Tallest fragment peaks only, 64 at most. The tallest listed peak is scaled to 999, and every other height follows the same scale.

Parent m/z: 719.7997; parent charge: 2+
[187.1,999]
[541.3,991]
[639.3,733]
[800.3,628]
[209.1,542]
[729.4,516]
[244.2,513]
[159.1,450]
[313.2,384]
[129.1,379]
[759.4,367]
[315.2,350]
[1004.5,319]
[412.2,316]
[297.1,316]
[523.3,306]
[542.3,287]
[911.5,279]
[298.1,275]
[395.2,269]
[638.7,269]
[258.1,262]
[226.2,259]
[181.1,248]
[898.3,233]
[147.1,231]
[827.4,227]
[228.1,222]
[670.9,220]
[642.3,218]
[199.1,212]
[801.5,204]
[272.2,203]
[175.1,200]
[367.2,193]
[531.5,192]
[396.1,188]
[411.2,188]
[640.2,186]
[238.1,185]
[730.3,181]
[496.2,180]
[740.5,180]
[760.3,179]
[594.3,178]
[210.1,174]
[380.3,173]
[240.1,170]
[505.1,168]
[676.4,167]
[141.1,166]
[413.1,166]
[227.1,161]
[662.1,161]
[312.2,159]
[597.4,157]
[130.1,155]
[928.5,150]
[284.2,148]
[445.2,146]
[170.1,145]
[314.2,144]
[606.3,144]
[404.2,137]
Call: EPGEQASTPMS(ph)PK
Est. probability: 90%
Competing matches: EPGEQAST(ph)PMSPK - 5%
Calculated monoisotopic mass: 1437.5847 Da; Precursor error: +0.1 ppm; Protein: Huntingtin (Htt, P42859); Species: Mus musculus; Residues whose order the peaks leave open: E1-P2, E4-Q5
Annotation (top candidate): 147.1: y1+; 244.2: y2+; 411.2: y3+; 542.3: y4+; 639.3: y5+; 740.5: y6+; 827.4: y7+; 898.3: y8+; 227.1: b2+; 284.2: b3+; 541.3: b5+; 800.3: b8+; 129.1: y1-H2O+; 226.2: y2-H2O+; 313.2: y3-H3PO4+; 642.3: y6-H3PO4+; 729.4: y7-H3PO4+; 928.5: y9-H3PO4+; 209.1: b2-H2O+; 395.2: b4-H2O+; 523.3: b5-H2O+; 594.3: b6-H2O+; 199.1: a2+; 670.9: precursor-H3PO4++; 640.2: y5+ M+1; 730.3: y7-H3PO4+ M+1; 801.5: b8+ M+1

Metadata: Taxon: Mus musculus. The instrument in this experiment was Orbitrap Fusion Lumos. The fragment scans are low resolution (about ±0.5 m/z).